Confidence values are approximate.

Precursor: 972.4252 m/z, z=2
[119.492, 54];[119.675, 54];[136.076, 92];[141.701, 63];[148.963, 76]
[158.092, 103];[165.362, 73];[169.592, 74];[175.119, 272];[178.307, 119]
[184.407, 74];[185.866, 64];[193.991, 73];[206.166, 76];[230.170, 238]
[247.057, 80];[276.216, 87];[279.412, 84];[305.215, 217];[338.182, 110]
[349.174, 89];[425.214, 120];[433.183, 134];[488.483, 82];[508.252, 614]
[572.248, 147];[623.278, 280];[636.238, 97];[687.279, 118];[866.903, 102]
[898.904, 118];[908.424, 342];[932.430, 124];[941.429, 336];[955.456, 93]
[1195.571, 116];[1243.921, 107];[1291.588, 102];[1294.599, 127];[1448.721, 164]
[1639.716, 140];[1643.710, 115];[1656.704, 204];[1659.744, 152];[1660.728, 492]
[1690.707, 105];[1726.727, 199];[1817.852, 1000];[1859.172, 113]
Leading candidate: (+42.01)-M(+15.99)QDYNK(+304.21)DDM(+15.99)SYR (prob. 0.90)
PTMs: acetylation on the N-terminus, oxidation on M1, a TMTpro tag on K6 and oxidation on M9
Formula: C74[13C]7H123N19[15N]2O30S2
Theoretical neutral mass: 1942.8362 Da
Error: -0.2 ppm
Explained intensity: 26%
Bonds covered: 5 of 11
Order taken from the database: M1-D7
Ion assignments:
508.252 y4-CH4SO
623.278 y5-CH4SO
175.119 y1
305.215 whole tag
572.248 y4
425.214 y3
687.279 y5
338.182 y2
158.092 y1-NH3
136.076 imm. Y

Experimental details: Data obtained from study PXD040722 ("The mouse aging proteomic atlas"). The sample was sourced from Mus musculus. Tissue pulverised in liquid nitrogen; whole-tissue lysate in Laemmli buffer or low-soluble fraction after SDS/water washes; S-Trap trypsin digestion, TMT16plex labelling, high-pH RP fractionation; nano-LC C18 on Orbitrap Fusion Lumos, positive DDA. Proteolysis was carried out with trypsin. The data come from Orbitrap Fusion Lumos.